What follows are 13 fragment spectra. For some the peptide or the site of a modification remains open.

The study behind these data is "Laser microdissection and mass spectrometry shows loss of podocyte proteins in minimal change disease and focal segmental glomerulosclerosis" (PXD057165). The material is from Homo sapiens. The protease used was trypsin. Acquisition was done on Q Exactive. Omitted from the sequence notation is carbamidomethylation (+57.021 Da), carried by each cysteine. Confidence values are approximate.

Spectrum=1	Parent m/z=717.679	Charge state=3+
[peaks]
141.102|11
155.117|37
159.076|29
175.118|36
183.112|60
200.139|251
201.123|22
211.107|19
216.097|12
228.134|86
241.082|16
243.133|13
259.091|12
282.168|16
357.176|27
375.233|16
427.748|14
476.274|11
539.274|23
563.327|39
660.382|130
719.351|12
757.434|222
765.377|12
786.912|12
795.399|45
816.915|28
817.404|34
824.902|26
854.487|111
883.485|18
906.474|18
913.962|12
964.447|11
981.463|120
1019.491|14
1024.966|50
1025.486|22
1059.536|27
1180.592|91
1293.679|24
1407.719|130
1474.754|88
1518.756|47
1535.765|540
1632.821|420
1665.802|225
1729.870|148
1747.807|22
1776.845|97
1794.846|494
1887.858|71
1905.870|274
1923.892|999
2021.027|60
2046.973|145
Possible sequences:
1. NLEEEENLGK[Methyl]GEYQESLR, very likely, 85%
Elemental formula: C90H143N25O36
Observed mass: 2150.015 Da
Assignments:
y1 175.118
SL-H2O internal 183.112
a2 200.139
SL internal 201.123
b2-NH3 211.107
b2 228.134
EE-H2O internal 241.082
LE internal 243.133
EE internal 259.091
b3 357.176
y3 375.233
y6 795.399
y8 981.463
y10 1180.592
y11 1293.679
y12 1407.719
y13-H2O 1518.756
y14 1665.802
y15-H2O 1776.845
y15 1794.846
y16-H2O 1905.870
y16 1923.892

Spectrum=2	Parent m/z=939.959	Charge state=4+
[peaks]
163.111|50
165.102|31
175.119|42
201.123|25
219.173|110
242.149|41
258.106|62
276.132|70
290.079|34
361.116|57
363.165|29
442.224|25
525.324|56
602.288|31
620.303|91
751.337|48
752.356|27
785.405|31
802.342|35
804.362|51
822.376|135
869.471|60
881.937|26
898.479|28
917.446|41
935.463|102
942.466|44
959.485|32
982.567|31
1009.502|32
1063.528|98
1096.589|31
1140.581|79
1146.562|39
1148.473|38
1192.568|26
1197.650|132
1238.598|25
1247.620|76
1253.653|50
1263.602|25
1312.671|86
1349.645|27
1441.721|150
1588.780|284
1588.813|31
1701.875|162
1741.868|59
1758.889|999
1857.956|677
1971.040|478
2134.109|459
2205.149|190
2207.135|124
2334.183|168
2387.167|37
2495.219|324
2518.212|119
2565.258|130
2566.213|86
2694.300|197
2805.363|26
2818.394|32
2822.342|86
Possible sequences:
1. FQSSAVMALQEACEAYLVGLFEDTNLCAIHAK[Methyl]R, very likely, 85%
Elemental formula: C164H258N44O51S3
Observed mass: 3755.807 Da
Assignments:
y1 175.119
LQ internal 242.149
QE internal 258.106
b2 276.132
CE internal 290.079
EAC internal 361.116
b3 363.165
y4 525.324
b6-H2O 602.288
b6 620.303
b7 751.337
b8-H2O 804.362
b8 822.376
y7 869.471
b9-H2O 917.446
b9 935.463
y8 982.567
b10 1063.528
y9 1096.589
b11 1192.568
y10 1197.650
y21-H2O++ 1238.598
y21++ 1247.620
b12 1263.602
y11 1312.671
y12 1441.721
y13 1588.780
y14 1701.875
y15-NH3 1741.868
y15 1758.889
y16 1857.956
y17 1971.040
y18 2134.109
y19 2205.149
y20 2334.183
y22 2565.258
y23 2694.300
y24-NH3 2805.363
y24 2822.342

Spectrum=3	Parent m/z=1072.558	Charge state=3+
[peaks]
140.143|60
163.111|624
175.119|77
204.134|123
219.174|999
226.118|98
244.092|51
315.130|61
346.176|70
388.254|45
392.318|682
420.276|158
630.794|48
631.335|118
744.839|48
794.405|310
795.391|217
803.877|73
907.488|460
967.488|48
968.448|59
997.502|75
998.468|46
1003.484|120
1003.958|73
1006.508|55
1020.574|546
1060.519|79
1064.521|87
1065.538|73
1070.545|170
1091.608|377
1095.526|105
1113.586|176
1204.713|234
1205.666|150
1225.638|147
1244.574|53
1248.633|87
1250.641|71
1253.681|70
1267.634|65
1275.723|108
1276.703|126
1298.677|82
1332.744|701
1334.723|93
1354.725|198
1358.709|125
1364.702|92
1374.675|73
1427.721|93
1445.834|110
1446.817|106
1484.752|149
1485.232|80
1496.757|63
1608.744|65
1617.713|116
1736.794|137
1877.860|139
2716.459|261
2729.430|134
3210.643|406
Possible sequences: unassigned
Observed mass: 3214.652 Da

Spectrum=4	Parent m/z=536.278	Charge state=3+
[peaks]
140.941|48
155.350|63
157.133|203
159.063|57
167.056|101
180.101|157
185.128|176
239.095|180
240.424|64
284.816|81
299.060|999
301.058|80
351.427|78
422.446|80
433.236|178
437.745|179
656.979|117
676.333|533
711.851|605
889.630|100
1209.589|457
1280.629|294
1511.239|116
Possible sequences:
1. ALAAAGYDVE[Methyl]K[Methyl]NNSR, long shot, 30%
Observed mass: 1605.812 Da
Assignments:
a2 157.133
b2 185.128
y7++ 437.745
y12++ 676.333
y13++ 711.851
y10 1209.589
y11 1280.629

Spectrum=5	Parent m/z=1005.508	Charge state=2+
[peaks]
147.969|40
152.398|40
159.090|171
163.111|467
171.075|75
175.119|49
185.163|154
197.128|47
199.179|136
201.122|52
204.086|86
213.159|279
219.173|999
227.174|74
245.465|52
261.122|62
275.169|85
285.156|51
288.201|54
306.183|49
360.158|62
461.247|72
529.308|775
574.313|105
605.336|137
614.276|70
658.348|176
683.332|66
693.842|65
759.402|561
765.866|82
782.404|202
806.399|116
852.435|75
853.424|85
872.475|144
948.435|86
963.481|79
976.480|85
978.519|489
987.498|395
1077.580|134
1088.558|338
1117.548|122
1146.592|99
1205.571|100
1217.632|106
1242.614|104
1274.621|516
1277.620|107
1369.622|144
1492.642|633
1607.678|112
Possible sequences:
1. VDKMVYWTDITEPSIGR, near certain, 99%
Elemental formula: C90H140N22O28S
Observed mass: 2009.001 Da
Assignments:
Imm-W 159.090
y1 175.119
y5 529.308
y6 658.348
y7 759.402
y8 872.475
y9 987.498
y10 1088.558
y11 1274.621

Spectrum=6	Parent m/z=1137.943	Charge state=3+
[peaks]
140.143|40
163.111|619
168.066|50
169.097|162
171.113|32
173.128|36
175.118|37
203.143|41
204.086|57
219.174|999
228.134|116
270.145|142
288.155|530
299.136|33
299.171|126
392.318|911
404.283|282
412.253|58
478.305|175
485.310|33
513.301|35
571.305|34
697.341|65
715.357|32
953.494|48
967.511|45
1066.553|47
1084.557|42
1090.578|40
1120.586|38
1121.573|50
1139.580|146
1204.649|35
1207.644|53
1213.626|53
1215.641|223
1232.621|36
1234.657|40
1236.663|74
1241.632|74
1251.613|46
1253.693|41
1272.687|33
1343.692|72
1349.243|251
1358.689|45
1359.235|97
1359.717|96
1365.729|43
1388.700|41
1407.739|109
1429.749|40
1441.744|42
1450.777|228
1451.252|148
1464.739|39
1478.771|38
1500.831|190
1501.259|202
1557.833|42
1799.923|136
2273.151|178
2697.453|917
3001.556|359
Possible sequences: unknown
Observed mass: 3410.807 Da

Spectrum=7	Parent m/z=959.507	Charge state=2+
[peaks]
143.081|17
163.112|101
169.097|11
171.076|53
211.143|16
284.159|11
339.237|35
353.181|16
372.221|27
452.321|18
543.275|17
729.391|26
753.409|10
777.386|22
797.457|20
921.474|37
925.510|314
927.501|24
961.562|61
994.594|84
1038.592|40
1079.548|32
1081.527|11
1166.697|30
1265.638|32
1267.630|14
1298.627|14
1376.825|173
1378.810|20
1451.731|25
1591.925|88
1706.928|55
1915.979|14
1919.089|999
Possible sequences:
1. PSPAISVSVSAPAFYAPQK with an M+1 precursor, toss-up, 50%
Observed mass: 1916.999 Da (M+1 peak)
Assignments:
b4 353.181
y3 372.221
y8 921.474
b10 925.510
y10 1079.548
y12 1265.638
y14 1451.731

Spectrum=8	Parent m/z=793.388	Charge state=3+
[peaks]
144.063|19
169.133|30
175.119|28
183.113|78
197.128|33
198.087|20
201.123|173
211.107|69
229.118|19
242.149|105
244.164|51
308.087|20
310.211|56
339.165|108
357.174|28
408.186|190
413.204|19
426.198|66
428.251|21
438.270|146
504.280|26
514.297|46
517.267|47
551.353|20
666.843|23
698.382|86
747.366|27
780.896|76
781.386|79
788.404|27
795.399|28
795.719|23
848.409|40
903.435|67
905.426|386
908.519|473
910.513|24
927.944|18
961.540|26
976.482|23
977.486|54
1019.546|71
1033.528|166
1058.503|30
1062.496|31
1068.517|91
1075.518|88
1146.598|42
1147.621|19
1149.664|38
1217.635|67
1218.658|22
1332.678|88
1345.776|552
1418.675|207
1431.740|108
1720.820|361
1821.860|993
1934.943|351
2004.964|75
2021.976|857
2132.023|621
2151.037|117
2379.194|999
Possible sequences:
1. Q[Deamidated]VQSLTCEVDALKGTNESLER, near certain, 98%
Elemental formula: C97H164N28O39S
Observed mass: 2377.142 Da
Assignments:
y1 175.119
a2 201.123
b2-H2O 211.107
b2 229.118
b3-H2O 339.165
b3 357.174
b4-H2O 426.198
VQSL internal 428.251
y4 504.280
y9++ 517.267
y12++ 666.843
y6 747.366
y14++ 780.896
y7 848.409
y8 905.426
y9 1033.528
y19++ 1075.518
y10 1146.598
y11 1217.635
y12 1332.678
y13 1431.740
y15 1720.820
y16 1821.860
y17 1934.943
y18-NH3 2004.964
y18 2021.976
y19-H2O 2132.023

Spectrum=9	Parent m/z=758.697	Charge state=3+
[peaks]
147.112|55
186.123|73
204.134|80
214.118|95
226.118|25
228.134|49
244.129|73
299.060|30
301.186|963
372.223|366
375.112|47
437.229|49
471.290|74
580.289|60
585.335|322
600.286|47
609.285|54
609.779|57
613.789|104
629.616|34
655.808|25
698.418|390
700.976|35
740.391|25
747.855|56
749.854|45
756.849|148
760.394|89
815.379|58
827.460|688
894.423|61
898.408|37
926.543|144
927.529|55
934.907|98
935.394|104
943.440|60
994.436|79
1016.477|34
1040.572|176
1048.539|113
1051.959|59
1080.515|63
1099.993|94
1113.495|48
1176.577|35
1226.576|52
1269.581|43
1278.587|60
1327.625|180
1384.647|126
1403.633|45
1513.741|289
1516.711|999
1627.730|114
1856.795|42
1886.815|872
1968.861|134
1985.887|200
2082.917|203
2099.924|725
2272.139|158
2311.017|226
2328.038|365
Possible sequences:
1. M[Oxidation]SQLTGQNSGDVNVEINVAPGK, very likely, 90%
Elemental formula: C93H156N28O36S
Observed mass: 2273.069 Da
Assignments:
y1 147.112
y2-H2O 186.123
y2 204.134
APG internal 226.118
y3 301.186
y4 372.223
y5 471.290
y6 585.335
y7 698.418
y8 827.460
y10 1040.572

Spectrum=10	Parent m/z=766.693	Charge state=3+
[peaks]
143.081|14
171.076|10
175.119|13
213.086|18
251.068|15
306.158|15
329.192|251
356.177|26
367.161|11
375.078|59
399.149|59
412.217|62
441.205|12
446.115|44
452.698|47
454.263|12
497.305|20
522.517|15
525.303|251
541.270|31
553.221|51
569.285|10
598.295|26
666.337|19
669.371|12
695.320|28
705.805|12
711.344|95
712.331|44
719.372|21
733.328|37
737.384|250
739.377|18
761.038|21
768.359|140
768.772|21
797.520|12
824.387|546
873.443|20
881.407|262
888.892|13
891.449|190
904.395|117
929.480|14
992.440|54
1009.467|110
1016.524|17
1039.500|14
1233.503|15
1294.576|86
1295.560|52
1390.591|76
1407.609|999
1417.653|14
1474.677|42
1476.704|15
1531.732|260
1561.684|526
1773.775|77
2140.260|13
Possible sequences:
1. APKDIPDPGP[Oxidation]P[Oxidation]GDQGP[Oxidation]P[Oxidation]GPDGPR, likely, 70%
Observed mass: 2297.057 Da
Assignments:
GP[Oxidation]-CO internal 143.081
GP[Oxidation] internal 171.076
y1 175.119
PD internal 213.086
y3 329.192
y7++ 356.177
PDPG internal 367.161
P[Oxidation]P[Oxidation]GD internal 399.149
b4 412.217
y9++ 441.205
PKDI internal 454.263
a5 497.305
b5 525.303
y5 541.270
PGP[Oxidation]P[Oxidation]GD internal 553.221
y6 598.295
y7 711.344
b7-H2O 719.372
b7 737.384
y8 824.387
b9-H2O 873.443
y9 881.407
b9 891.449
y10-NH3 992.440
y10 1009.467
y13 1294.576
y14-NH3 1390.591
y14 1407.609
b14 1417.653
b15 1474.677
y16 1561.684
y18 1773.775

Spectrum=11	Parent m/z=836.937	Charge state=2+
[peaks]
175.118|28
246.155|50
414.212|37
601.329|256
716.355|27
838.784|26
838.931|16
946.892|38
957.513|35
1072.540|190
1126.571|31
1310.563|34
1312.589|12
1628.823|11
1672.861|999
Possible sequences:
1. GR[Dimethyl]GFTPVVDDPVTER, long shot, 35%
Observed mass: 1671.859 Da
Assignments:
y1 175.118
y5 601.329
y6 716.355
b9 957.513
b10 1072.540
y10 1126.571
p 1672.861

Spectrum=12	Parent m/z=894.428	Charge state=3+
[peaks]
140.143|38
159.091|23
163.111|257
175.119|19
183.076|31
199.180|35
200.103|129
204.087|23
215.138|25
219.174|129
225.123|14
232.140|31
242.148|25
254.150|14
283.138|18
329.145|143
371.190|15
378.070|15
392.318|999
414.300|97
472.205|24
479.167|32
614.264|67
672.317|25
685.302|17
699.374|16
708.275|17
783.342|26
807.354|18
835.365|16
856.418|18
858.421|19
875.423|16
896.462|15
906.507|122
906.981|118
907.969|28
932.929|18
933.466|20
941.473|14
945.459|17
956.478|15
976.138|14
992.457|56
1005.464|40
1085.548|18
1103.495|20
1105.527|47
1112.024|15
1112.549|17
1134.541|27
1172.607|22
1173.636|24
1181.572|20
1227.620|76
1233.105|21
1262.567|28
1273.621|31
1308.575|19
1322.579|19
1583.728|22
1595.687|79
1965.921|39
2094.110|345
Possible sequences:
1. AQELQQTGVLGAFESSFWHM[Oxidation]QE[Methyl]K, long shot, 15%
2. AQELQQTGVLGAFE[Methyl]SSFWHM[Oxidation]QEK, long shot, 15%
Too few site-determining ions to place the modification firmly.
Observed mass: 2680.262 Da
Assignments (best match):
Imm-W 159.091
b2-NH3 183.076
b2 200.103
y4++ 283.138
b3 329.145
y5-NH3 685.302
y13++ 807.354
b8 856.418
y16-H2O++ 932.929
y17++ 992.457
y19-NH3++ 1112.024
y13-H2O 1595.687
y17-H2O 1965.921

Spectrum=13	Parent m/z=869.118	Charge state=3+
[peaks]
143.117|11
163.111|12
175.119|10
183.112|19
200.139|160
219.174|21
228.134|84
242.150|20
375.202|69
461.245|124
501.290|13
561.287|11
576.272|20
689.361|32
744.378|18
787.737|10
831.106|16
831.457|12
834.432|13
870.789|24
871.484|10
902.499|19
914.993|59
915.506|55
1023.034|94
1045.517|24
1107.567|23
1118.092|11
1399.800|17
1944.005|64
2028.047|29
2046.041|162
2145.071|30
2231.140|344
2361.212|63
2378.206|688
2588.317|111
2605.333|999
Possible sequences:
1. NIFWTDSNLDRIEVAK[Methyl]LDGTQR, very likely, 90%
Elemental formula: C114H181N33O37
Observed mass: 2604.332 Da
Assignments:
y1 175.119
a2 200.139
b2 228.134
b3 375.202
y4 461.245
y9++ 501.290
b4 561.287
y5 576.272
y6 689.361
y21+++ 831.106
y15++ 871.484
y8 902.499
y16++ 914.993
y18++ 1023.034
y19-NH3++ 1107.567
y12 1399.800
y17 1944.005
y18-NH3 2028.047
b18 2145.071
y19 2231.140
y20 2378.206
p 2605.333